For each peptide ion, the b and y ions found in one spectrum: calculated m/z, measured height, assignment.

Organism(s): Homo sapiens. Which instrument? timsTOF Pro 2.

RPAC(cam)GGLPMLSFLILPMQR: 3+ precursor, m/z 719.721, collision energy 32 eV
405.208  51 = b8^2
434.218  39 = y3
435.765  62 = y7^2
470.728  42 = b9^2
485.229  29 = b4
527.270  42 = b10^2
531.271  64 = y4
570.786  25 = b11^2
644.320  34 = b12^2
644.355  100 = y5
700.862  41 = b13^2
712.356  30 = b7
757.405  54 = b14^2
757.439  75 = y6
779.946  42 = y13^2
813.947  29 = b15^2
870.523  57 = y7
940.449  18 = b9
1017.591  39 = y8
1053.533  4 = b10
1104.623  25 = y9
1140.565  23 = b11
1217.708  20 = y10
1287.634  27 = b12

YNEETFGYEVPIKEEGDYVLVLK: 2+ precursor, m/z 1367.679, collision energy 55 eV
260.197  68 = y2
571.418  100 = y5
637.246  50 = b5
784.315  53 = b6
1004.400  90 = b8
1164.615  50 = y10
1601.915  24 = y14

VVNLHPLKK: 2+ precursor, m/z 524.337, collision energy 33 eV
275.208  55 = y2
313.187  58 = b3
426.271  84 = b4
485.345  69 = y4
563.330  40 = b5
622.404  50 = y5
735.488  42 = y6
849.531  100 = y7
901.562  35 = b8
948.599  37 = y8

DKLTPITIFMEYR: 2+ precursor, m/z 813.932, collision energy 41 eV
244.129  39 = b2
357.213  40 = b3
458.261  71 = b4
555.314  69 = b5
598.265  38 = y4
745.334  71 = y5
858.418  100 = y6
1072.550  50 = y8
1169.602  8 = y9
1270.650  71 = y10
1383.734  21 = y11